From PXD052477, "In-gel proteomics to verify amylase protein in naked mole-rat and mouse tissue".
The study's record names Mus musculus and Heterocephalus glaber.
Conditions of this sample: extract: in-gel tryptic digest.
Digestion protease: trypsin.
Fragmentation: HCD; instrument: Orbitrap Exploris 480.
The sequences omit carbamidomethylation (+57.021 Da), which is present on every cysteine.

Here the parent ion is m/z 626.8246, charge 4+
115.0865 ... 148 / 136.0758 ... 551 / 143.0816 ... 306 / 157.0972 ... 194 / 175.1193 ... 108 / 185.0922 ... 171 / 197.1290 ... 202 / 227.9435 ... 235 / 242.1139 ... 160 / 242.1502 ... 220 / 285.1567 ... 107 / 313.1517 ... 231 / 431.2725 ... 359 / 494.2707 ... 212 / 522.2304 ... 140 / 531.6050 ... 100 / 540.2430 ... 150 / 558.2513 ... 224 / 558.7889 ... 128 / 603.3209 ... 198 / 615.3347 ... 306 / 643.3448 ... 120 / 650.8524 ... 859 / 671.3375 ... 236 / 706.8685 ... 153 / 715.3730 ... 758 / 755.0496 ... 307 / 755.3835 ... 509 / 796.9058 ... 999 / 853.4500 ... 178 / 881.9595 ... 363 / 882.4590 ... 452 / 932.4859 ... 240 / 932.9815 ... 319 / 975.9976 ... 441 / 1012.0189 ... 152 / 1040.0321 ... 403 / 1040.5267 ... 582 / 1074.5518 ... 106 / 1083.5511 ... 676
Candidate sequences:
1. AAVPSGASTGIYEALELRDGDKQR 0.99
PTMs: none
Calculated monoisotopic mass: 2503.2667 Da
Mass error: +1.0 ppm
Explained intensity: 87%
Neutral mass: 2503.269 Da
Order not shown by the fragments: G6-A7, L17-D19, G20-D21, K22-Q23
Marked peaks: 175.12 is y1+, 431.27 is y3+, 603.32 is y5+, 494.27 is y8++, 558.79 is y9++, 615.33 is y10++, 650.85 is y11++, 715.37 is y12++, 796.91 is y13++, 531.61 is y13+++, 853.45 is y14++, 881.96 is y15++, 932.49 is y16++, 976.00 is y17++, 1040.03 is y19++, 1083.55 is y20++, 755.05 is y21+++, 143.08 is b2+, 242.15 is b3+, 115.09 is a2+, 157.10 is int PS-CO, 185.09 is int PS, 197.13 is int VP, 242.11 is int PSG, 313.15 is int PSGA, 136.08 is imm Y, 755.38 is y21+++ M+1, 882.46 is y15++ M+1, 932.98 is y16++ M+1, 1040.53 is y19++ M+1